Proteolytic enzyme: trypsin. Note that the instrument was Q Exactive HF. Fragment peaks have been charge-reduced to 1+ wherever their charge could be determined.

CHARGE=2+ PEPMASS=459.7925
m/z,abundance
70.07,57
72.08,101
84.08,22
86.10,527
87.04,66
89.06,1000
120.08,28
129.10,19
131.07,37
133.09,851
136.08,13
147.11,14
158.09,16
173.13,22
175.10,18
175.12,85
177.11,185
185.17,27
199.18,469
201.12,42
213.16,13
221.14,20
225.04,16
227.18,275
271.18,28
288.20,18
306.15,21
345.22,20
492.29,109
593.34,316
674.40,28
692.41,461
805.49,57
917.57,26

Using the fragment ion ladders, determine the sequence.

The precursor, m/z 459.7925 with charge state 2+, has neutral mass 917.570 Da.

y series from the C-terminal end, starting value H2O + H+ (19.018):
y1 175.12: +156.10 = R
y2 288.20: +113.08 = L/I
y4 492.29: +204.09 = possibly F + G (order not shown)
y5 593.34: +101.05 = T
y6 692.41: +99.07 = V
y7 805.49: +113.08 = L/I
Remaining mass between the last y ion and MH+: 113.09 = L/I

Putting the steps together: LLVT{204.09}LR. This is not a full sequence. Read L as L or I.

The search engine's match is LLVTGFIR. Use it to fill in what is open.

204.09 = GF (calculated 204.090)
Peptide mass: 917.570 Da (calculated).

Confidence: 99%
Ions assigned:
- imm(V), 72.08
- imm(L/I), 86.10
- imm(F), 120.08
- y1-NH3, 158.09
- int VT-CO, 173.13
- y1, 175.12
- int LV-CO, 185.17
- a2, 199.18
- int VT, 201.12
- int LV, 213.16
- b2, 227.18
- y2-NH3, 271.18
- y2, 288.20
- int TGF, 306.15
- y4, 492.29
- y5, 593.34
- y6-H2O, 674.40
- y6, 692.41
- y7, 805.49